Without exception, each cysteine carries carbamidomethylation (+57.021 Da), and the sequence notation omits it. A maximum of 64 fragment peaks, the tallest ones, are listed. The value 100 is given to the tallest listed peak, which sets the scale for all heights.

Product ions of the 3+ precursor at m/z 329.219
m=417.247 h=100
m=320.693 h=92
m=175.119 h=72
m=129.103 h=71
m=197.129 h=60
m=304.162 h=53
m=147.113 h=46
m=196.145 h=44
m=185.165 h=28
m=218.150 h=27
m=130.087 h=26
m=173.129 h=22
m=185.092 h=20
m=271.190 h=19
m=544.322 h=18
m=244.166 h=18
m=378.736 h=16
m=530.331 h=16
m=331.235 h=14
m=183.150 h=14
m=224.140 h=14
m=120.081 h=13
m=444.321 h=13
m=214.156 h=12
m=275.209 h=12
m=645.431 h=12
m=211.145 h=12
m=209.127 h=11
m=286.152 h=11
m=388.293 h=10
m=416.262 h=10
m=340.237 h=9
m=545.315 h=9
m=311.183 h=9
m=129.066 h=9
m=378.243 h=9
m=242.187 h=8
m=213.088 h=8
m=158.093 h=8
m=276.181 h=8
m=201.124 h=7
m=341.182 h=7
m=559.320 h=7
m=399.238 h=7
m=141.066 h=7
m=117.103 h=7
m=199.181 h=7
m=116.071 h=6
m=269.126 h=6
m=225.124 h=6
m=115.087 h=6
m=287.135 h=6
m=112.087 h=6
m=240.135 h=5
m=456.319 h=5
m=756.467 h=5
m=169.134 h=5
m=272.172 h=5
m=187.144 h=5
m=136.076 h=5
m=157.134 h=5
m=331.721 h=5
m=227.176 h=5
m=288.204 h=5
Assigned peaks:
- 147.113: y1 +K
- 275.209: y2 +K
- 388.293: y3 +L
- 645.431: y6 +GSI
- 129.103: y1-H2O
- 130.087: y1-NH3
- 756.467: y7-NH3
- 378.243: y7-H2O++
- 378.736: y7-NH3++
- 185.165: a2
Likeliest peptide: LVQGSILKK (90%)
Molecular formula: C45H84N12O12
Bond coverage: 4 of 8
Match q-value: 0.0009
From protein: Proliferating cell nuclear antigen (PCNA, P12004)
Residues: 6-14
Species: Homo sapiens
Order not shown by the fragments: L1-Q3, G4-I6

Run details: Taxonomy: Homo sapiens. Cells grown 72 h, crosslinked with DTBP, lysed in RIPA, cell bodies washed off, adhesion complexes scraped, acetone-precipitated, in-gel trypsin digested; nanoLC-MS/MS (UltiMate 3000, Q Exactive HF, 60 min gradient), Mascot/Scaffold spectral counting. Digestion of the proteins employed trypsin. Tandem mass spectra were obtained on Q Exactive HF.